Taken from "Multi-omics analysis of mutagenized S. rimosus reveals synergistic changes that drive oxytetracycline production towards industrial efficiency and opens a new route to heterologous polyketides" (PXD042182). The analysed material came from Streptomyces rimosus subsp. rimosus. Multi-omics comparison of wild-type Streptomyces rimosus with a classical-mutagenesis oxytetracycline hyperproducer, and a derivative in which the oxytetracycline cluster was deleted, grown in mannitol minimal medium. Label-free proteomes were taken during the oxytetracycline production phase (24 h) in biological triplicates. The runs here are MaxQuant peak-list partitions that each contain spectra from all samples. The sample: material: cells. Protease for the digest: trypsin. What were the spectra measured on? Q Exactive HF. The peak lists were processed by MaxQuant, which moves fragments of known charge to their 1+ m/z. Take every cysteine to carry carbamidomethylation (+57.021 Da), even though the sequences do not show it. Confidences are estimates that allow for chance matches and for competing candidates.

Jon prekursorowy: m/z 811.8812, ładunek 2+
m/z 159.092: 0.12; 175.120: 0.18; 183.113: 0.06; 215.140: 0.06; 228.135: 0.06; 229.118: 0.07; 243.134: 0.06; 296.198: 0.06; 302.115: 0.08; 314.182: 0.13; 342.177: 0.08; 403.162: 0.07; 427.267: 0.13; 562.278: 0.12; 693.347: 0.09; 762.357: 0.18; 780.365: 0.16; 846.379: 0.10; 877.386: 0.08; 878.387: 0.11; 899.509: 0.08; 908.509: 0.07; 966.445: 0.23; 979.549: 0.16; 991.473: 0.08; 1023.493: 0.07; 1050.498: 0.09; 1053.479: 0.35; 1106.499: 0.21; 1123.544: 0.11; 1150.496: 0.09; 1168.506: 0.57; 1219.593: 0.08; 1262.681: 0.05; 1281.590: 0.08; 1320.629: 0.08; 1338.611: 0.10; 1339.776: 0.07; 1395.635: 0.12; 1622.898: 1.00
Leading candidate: GGLGGIDSGESGGWFAR
P(correct): 99%
Modified residues: none
Chemical formula: C70H103N21O24
Calculated mass: 1621.7485 Da
Mass error: -0.4 ppm
Matched intensity: 42%
From protein: L,D-transpeptidase LppS (lppS2, A0ABY3YUX6)
Protein positions: 212-228
Protein's organism: Streptomyces rimosus
Precursor neutral mass: 1621.748 Da
Annotated peaks:
* 1168.51 = y11
* 1053.48 = y10
* 966.45 = y9
* 175.12 = y1
* 314.18 = a5
* 562.28 = y4-NH3
* 159.09 = Imm-W
* 1395.64 = y14
* 1338.61 = y13
* 1150.50 = y11-H2O
* 693.35 = y6
* 342.18 = b5
* 1281.59 = y12
* 229.12 = int. ID
* 228.14 = b3